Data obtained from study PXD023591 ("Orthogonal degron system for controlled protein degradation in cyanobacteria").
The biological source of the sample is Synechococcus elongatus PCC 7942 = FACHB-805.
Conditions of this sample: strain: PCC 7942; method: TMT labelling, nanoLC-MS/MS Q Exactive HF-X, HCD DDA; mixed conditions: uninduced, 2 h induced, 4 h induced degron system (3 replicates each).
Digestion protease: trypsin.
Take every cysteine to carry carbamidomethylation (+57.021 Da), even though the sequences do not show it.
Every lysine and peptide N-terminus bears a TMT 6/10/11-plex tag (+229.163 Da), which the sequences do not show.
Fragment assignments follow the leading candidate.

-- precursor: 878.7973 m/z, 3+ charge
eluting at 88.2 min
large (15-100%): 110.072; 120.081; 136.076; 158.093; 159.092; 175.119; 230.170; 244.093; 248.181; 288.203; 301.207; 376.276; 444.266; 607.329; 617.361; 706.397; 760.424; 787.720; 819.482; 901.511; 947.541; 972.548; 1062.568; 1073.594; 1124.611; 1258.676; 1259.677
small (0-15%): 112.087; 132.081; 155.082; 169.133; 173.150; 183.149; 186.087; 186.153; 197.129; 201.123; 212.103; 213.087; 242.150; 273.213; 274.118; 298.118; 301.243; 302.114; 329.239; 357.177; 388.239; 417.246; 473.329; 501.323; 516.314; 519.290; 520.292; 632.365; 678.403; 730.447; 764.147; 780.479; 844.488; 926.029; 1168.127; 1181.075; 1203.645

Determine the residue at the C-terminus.
Arginine, written R.

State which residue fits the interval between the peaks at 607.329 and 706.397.
The separation is 99.068, consistent with valine (V) at residue mass 99.068.

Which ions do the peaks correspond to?
175.119 [y1 +R], 288.203 [y2 +L], 417.246 [y3 +E], 516.314 [y4 +V], 617.361 [y5 +T], 730.447 [y6 +I], 844.488 [y7 +N], 901.511 [y8 +G], 972.548 [y9 +A], 1073.594 [y10 +T], 1258.676 [y12 +GQ], 329.239 [b1 +V], 444.266 [b2 +D], 607.329 [b3 +Y], 706.397 [b4 +V], 819.482 [b5 +I], 947.541 [b6 +Q], 1062.568 [b7 +D], 158.093 [y1-NH3], 301.243 [a1], 678.403 [a4], 186.087 [int QG], 201.123 [int TV], 242.150 [int IQ], 244.093 [int QD], 274.118 [int DW-CO], 302.114 [int DW], 357.177 [int IQD], 112.087 [immonium R-NH3], 136.076 [immonium Y], 159.092 [immonium W], 230.170 [intact tag], 1259.677 [y12 isotope]

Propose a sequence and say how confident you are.
VDYVIQDWQGQTAGNITVELR - confident

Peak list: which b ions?
b1, b2, b3, b4, b5, b6 and b7.

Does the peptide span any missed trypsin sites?
None.

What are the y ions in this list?
y1, y2, y3, y4, y5, y6, y7, y8, y9, y10 and y12.